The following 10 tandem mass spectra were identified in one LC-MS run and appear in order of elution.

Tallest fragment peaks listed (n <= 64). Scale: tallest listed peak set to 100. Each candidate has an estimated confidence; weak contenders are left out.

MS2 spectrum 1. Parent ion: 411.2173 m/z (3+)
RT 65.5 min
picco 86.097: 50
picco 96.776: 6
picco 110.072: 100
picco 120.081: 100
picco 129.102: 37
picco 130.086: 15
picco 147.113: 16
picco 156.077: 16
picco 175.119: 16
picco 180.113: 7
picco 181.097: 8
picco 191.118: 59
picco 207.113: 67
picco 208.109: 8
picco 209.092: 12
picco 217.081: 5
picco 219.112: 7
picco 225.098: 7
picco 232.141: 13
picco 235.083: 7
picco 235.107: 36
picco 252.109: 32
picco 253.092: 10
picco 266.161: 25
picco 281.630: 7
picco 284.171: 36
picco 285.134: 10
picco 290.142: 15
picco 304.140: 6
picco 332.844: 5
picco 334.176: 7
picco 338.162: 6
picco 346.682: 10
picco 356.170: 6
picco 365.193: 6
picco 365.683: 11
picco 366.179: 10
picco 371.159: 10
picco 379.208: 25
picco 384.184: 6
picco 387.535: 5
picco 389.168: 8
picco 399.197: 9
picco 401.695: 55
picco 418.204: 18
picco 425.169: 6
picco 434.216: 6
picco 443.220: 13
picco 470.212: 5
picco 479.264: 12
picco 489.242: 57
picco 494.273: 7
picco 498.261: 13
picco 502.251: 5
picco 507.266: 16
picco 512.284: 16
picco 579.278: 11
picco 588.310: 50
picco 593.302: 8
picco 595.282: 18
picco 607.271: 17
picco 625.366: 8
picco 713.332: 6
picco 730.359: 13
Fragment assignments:
120.081	immonium F
110.072	immonium H
191.118	a_2
86.097	immonium L/I
129.102	y_1-H2O
284.171	y_2
252.109	internal HN
266.161	y_2-H2O
607.271	b_5
512.284	y_4
147.113	y_1
507.266	y_8^2
130.086	y_1-NH3
498.261	y_8-H2O^2
479.264	internal HLLD
579.278	a_5
253.092	internal DH
285.134	internal FH
366.179	internal LDH
399.197	y_3
625.366	y_5
389.168	internal HNH
494.273	y_4-H2O
219.112	b_2
225.098	internal DH-CO
304.140	b_5^2
356.170	b_3
338.162	b_3-H2O
365.193	internal NHL
387.535	y_9^3
502.251	internal HNHL
470.212	b_4
Best match: AFHNHLLDHK (99%)
Monoisotopic mass: 1230.6258 Da
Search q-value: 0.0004
Precursor neutral mass: 1230.630 Da

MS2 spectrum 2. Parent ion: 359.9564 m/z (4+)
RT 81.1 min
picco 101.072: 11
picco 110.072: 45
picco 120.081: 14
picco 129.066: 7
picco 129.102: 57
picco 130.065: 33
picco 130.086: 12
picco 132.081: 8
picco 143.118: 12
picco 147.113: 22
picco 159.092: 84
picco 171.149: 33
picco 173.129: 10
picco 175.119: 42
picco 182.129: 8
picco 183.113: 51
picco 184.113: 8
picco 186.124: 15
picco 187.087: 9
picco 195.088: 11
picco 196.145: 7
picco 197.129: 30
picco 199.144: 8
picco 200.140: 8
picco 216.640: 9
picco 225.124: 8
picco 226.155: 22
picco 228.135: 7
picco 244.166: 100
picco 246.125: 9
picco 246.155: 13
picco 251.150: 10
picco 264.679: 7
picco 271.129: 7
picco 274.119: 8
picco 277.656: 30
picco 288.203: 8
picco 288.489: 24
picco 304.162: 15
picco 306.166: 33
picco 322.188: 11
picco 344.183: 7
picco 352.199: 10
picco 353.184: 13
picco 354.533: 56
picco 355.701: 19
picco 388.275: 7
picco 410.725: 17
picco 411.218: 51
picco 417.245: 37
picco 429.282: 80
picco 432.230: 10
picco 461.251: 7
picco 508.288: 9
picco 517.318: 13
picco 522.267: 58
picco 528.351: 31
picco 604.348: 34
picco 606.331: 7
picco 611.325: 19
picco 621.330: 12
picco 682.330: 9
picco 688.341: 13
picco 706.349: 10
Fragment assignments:
244.166	y_2
159.092	immonium W
429.282	y_4
129.102	y_1-H2O
110.072	immonium H
528.351	y_5
226.155	y_2-H2O
147.113	y_1
355.701	p-NH3^4
353.184	b_7-H2O^2
130.086	y_1-NH3
101.072	a_1
706.349	b_7-NH3
200.140	a_2
228.135	b_2
461.251	b_4-NH3
264.679	y_5^2
Best match: QVIHGTSWVGKPK (90%)
Monoisotopic mass: 1435.7936 Da
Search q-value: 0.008
Precursor neutral mass: 1435.796 Da

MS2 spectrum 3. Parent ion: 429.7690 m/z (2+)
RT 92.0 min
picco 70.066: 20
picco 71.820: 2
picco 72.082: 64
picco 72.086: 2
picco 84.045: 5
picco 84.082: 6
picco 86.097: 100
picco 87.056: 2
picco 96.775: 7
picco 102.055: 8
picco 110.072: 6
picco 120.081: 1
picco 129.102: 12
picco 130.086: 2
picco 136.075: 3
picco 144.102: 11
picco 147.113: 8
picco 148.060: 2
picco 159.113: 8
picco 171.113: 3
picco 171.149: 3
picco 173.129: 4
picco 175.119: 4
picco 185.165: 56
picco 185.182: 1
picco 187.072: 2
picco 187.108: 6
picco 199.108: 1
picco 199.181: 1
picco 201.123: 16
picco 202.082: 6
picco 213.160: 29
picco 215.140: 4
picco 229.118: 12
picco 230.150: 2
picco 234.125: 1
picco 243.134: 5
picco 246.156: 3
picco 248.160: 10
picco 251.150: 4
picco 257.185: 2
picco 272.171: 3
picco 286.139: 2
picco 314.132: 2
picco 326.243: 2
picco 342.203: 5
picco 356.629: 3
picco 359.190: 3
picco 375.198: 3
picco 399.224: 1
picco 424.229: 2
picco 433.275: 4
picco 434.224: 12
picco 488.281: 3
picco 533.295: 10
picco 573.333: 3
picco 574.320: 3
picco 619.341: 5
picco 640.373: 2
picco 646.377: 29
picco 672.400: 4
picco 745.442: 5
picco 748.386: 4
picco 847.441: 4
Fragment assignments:
86.097	immonium L/I
72.082	immonium V
185.165	a_2
213.160	b_2
646.377	y_6
129.102	y_1-H2O
434.224	y_4
248.160	y_2
533.295	y_5
102.055	immonium E
147.113	y_1
84.082	immonium K-NH3
84.045	immonium E-H2O
745.442	y_7
359.190	y_3-H2O
326.243	b_3
130.086	y_1-NH3
230.150	y_2-H2O
187.072	internal GE
286.139	internal VGE
399.224	internal IVGE
Best match: IVIVGETK (99%)
Monoisotopic mass: 857.5222 Da
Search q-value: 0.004
Precursor neutral mass: 857.523 Da

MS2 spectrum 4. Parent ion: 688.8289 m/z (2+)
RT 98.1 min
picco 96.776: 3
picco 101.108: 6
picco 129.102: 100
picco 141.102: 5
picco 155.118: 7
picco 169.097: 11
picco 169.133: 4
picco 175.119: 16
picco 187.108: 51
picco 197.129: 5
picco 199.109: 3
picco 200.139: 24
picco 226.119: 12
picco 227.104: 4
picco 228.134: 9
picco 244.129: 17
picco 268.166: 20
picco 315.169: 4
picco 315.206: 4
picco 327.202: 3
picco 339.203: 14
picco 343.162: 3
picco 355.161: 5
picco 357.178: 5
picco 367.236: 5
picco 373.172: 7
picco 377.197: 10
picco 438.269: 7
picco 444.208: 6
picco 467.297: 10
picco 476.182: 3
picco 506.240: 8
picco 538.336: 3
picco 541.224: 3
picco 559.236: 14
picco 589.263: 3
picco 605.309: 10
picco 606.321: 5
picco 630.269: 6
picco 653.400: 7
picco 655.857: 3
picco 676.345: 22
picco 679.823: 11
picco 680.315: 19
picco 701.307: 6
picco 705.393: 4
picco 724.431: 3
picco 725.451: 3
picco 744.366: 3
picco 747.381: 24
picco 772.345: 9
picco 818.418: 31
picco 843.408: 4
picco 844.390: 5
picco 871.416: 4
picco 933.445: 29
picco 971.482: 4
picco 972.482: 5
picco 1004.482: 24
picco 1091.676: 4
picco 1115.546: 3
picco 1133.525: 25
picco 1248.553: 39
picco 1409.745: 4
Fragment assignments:
1248.553	y_12
818.418	y_8
933.445	y_9
1133.525	y_11
1004.482	y_10
747.381	y_7
676.345	y_6
680.315	p-NH3^2
244.129	b_2
175.119	y_1
559.236	b_5
226.119	b_2-H2O
679.823	p-H2O^2
377.197	y_3
605.309	y_5
772.345	b_8
506.240	y_4
373.172	b_3
101.108	a_1
701.307	b_7
444.208	b_4
630.269	b_6
355.161	b_3-H2O
227.104	b_2-NH3
871.416	b_9
541.224	b_5-H2O
Best match: KDEADAAAVEAMR (99%)
Monoisotopic mass: 1375.6402 Da
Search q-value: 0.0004
Precursor neutral mass: 1375.643 Da

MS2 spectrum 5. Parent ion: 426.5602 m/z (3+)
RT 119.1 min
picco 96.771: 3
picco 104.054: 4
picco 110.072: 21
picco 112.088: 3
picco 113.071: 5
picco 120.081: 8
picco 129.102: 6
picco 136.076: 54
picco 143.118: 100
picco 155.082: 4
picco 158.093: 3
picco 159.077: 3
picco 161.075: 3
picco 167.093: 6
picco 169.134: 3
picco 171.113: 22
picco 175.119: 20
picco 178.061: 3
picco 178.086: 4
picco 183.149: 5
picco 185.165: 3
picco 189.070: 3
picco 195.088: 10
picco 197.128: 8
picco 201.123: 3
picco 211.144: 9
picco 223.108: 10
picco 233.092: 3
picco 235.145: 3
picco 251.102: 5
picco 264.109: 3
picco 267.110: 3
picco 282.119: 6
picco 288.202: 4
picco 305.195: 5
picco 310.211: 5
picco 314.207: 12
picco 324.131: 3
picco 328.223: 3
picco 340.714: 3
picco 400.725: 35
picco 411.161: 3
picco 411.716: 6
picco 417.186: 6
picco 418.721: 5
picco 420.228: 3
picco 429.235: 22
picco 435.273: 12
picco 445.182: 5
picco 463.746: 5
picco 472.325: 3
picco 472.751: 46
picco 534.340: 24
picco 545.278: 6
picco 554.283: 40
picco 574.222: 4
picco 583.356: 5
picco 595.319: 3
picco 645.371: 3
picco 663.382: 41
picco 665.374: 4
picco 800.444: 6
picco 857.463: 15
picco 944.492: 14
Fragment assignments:
143.118	a_2
136.076	immonium Y
472.751	y_8^2
663.382	y_5
554.283	y_9^2
400.725	y_6^2
534.340	y_4
429.235	y_7^2
171.113	b_2
110.072	immonium H
175.119	y_1
857.463	y_7
944.492	y_8
435.273	y_3
223.108	internal YS-CO
195.088	internal GH
120.081	immonium F
800.444	y_6
282.119	internal SGH
545.278	y_9-H2O^2
167.093	internal GH-CO
251.102	internal YS
445.182	internal YSGH
463.746	y_8-H2O^2
288.202	y_2
267.110	internal HE
411.161	internal SGHE
158.093	y_1-NH3
324.131	internal GHE
264.109	internal SGH-H2O
645.371	y_5-H2O
420.228	y_7-H2O^2
112.088	immonium R-NH3
233.092	internal YS-H2O
Best match: AVYSGHEVFLR (99%)
Monoisotopic mass: 1276.6564 Da
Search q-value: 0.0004
Precursor neutral mass: 1276.659 Da

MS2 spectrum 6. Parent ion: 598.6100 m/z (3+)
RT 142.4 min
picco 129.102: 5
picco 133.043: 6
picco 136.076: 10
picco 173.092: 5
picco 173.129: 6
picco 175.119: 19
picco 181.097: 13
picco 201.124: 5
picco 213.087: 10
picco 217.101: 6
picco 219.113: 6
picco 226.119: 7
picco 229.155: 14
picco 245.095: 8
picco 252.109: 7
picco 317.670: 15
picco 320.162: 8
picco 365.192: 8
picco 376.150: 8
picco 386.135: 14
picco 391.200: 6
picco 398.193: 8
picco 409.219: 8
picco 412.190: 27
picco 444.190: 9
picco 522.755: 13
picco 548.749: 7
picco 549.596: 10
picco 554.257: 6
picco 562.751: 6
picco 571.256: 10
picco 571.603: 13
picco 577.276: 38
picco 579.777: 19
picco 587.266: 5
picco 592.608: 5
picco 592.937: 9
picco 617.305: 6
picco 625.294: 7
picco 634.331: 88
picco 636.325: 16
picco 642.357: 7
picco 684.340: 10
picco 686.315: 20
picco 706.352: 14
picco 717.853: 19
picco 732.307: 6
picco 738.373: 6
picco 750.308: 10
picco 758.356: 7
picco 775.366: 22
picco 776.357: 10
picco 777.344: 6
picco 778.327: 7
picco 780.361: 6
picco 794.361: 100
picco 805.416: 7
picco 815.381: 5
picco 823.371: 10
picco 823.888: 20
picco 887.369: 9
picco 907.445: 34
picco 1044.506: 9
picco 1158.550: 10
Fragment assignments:
794.361	y_6
634.331	y_5
577.276	p-CH4SO^3
907.445	y_7
775.366	y_12^2
686.315	b_6-CH4SO
823.888	y_13^2
579.777	y_9^2
717.853	y_11^2
175.119	y_1
636.325	y_10^2
317.670	y_5^2
522.755	y_8^2
181.097	b_2-CH4SO
750.308	b_6
1158.550	y_9
213.087	internal PD
136.076	immonium Y
823.371	b_7-CH4SO
549.596	y_13^3
776.357	y_6-H2O
887.369	b_7
444.190	b_7^2
592.937	p-NH3^3
1044.506	y_8
365.192	internal INH
376.150	internal PDY
245.095	b_2
409.219	y_3
252.109	internal NH
226.119	internal PQ
133.043	immonium C(cam)
217.101	a_2
777.344	y_6-NH3
391.200	internal YIN
617.305	y_5-NH3
732.307	b_6-H2O
815.381	y_13-NH3^2
592.608	p-H2O^3
Best match: M[Oxidation]PDYINHIC[Carbamidomethyl]PQFSR (99%)
Monoisotopic mass: 1792.8025 Da
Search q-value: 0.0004
Precursor neutral mass: 1792.808 Da

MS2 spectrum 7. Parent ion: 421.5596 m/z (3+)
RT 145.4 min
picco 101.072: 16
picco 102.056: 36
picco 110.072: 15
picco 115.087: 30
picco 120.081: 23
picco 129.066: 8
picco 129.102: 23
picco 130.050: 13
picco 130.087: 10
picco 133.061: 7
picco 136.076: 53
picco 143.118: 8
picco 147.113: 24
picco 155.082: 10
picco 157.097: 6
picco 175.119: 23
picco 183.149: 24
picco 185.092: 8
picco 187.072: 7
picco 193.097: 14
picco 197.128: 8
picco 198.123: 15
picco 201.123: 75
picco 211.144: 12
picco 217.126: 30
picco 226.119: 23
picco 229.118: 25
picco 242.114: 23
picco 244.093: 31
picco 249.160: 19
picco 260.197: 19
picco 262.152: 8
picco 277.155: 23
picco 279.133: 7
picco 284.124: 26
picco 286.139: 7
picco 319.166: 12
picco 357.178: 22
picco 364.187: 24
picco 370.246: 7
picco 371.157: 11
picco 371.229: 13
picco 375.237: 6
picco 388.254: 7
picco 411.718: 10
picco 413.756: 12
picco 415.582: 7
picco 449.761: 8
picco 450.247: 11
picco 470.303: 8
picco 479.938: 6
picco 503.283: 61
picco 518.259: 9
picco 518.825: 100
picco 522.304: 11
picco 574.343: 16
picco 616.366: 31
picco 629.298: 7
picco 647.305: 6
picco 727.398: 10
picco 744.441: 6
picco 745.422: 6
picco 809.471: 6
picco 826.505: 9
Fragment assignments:
503.283	y_4
136.076	immonium Y
102.056	immonium E
616.366	y_5
284.124	internal PGE
147.113	y_1
364.187	b_3
242.114	internal SPG
277.155	b_2
129.102	y_1-H2O
357.178	internal LDQ
249.160	a_2
260.197	y_2
101.072	immonium Q
371.229	y_3-NH3
371.157	internal SPGE
450.247	y_8^2
727.398	y_6-H2O
130.087	y_1-NH3
518.259	b_5
388.254	y_3
629.298	b_6-H2O
370.246	y_3-H2O
647.305	b_6
Best match: YLSPGELDQIK (99%)
Monoisotopic mass: 1261.6554 Da
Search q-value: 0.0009
Precursor neutral mass: 1261.657 Da

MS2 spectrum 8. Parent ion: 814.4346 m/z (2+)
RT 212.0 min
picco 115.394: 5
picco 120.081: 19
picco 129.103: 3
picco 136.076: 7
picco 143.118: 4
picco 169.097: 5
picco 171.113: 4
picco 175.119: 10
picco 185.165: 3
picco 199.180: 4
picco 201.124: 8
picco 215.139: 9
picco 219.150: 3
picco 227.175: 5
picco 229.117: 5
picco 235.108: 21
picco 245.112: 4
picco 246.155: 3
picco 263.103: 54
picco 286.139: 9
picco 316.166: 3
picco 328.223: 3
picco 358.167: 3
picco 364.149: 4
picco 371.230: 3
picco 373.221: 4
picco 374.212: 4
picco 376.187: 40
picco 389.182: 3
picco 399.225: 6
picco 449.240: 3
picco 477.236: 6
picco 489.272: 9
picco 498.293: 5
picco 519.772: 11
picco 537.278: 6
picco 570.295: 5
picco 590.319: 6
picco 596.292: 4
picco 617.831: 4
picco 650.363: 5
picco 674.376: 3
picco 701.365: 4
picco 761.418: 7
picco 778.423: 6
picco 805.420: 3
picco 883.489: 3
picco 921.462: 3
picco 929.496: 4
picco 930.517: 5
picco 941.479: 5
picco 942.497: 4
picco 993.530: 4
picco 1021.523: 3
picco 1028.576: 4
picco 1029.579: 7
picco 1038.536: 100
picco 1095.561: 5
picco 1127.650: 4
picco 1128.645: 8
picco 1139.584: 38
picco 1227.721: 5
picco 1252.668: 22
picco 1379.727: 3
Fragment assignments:
1038.536	y_8
263.103	b_2
376.187	b_3
1139.584	y_9
1252.668	y_10
235.108	a_2
120.081	immonium F
519.772	y_8^2
175.119	y_1
215.139	internal LT
489.272	b_4
136.076	immonium Y
590.319	b_5
778.423	y_6
537.278	y_4
570.295	y_9^2
650.363	y_5
941.479	y_7
227.175	internal IL
374.212	y_3
617.831	y_10-H2O^2
199.180	internal IL-CO
805.420	p-H2O^2
246.155	y_2
389.182	internal PYQ
674.376	y_11-H2O^2
328.223	internal ILT
Best match: DFILTPYQLYQAR (90%)
Monoisotopic mass: 1626.8406 Da
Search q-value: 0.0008
Precursor neutral mass: 1626.855 Da

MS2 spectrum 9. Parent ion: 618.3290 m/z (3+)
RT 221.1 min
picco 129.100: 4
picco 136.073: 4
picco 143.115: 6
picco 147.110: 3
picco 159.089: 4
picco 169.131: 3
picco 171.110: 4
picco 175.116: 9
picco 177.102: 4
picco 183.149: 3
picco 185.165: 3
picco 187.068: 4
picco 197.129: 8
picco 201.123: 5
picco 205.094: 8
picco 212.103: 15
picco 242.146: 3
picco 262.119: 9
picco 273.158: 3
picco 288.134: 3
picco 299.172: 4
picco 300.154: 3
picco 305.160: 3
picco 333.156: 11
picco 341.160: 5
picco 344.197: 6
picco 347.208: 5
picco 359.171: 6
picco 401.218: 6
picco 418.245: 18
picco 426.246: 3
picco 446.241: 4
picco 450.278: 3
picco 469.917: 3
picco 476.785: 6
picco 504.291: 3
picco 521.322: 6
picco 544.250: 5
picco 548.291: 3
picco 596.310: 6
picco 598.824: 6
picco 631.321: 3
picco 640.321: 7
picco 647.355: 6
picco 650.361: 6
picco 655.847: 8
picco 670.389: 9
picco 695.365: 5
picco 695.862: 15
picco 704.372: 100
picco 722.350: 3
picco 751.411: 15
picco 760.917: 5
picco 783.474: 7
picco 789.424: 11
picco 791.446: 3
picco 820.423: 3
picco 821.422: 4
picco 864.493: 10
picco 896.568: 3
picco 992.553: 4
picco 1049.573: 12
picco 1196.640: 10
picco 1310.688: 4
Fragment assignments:
704.372	y_12^2
418.245	a_5
212.103	internal PN
751.411	y_6
695.862	y_12-NH3^2
1049.573	y_9
333.156	b_4
789.424	y_14^2
1196.640	y_10
864.493	y_7
262.119	internal NF
655.847	y_11^2
598.824	y_10^2
359.171	internal PNF
650.361	y_5
521.322	y_4
760.917	y_13^2
695.365	y_12-H2O^2
544.250	internal PNFGQ
1310.688	y_11
446.241	b_5
992.553	y_8
299.172	internal GQL
504.291	y_4-NH3
305.160	a_4
450.278	y_3
Best match: AGFGLPNFGQLTEAFRK (99%)
Monoisotopic mass: 1851.9632 Da
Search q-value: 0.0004
Precursor neutral mass: 1851.965 Da

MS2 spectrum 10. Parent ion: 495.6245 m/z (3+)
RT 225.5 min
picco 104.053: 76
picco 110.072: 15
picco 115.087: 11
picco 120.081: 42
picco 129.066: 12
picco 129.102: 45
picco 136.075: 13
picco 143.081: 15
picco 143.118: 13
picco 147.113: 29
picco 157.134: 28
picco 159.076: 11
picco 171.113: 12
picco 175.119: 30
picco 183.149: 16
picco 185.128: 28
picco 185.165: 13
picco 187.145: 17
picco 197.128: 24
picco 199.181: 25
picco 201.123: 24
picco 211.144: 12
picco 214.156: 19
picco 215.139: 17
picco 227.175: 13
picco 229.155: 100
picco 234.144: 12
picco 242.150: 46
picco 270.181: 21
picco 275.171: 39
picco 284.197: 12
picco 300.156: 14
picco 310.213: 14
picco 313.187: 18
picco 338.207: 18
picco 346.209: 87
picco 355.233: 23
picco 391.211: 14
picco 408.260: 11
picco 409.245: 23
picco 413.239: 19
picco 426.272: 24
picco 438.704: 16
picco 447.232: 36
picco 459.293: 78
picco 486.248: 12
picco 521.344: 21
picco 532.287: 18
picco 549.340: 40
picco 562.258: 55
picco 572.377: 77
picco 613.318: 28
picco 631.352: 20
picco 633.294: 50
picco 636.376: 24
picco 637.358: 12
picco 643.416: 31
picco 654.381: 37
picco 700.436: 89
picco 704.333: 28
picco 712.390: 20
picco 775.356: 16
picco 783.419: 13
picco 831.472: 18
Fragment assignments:
700.436	y_8
346.209	y_4
459.293	y_5
572.377	y_6
104.053	immonium M
242.150	b_2
129.102	y_1-H2O
275.171	y_3
654.381	b_6
643.416	y_7
147.113	y_1
157.134	internal IA-CO
185.128	internal IA
199.181	internal LI-CO
636.376	b_6-H2O
201.123	y_2-NH3
426.272	b_4
355.233	b_3
409.245	b_4-NH3
521.344	b_5-H2O
413.239	internal IALD
214.156	a_2
338.207	b_3-NH3
831.472	y_9
313.187	internal IAGA
300.156	internal ALD
227.175	internal LI
637.358	b_6-NH3
129.066	internal GA
408.260	b_4-H2O
Best match: QLIALDMGALIAGAK (99%)
Monoisotopic mass: 1483.8432 Da
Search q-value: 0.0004
Precursor neutral mass: 1483.852 Da

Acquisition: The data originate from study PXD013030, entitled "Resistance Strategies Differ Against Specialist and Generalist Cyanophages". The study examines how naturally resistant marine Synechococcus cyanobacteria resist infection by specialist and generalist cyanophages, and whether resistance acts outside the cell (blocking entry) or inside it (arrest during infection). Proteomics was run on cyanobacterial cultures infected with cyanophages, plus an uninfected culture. Proteins extracted in 2% SDC with sonication, reduced, alkylated and digested twice with trypsin, desalted on C18 tips; label-free reverse-phase nanoLC (180 min gradient) on a Q Exactive Plus, positive mode, top-10 HCD. Recorded for this sample: organism: Synechococcus; treatment: cyanophage infection. Digestion of the proteins employed trypsin. The experiment used HCD for fragmentation.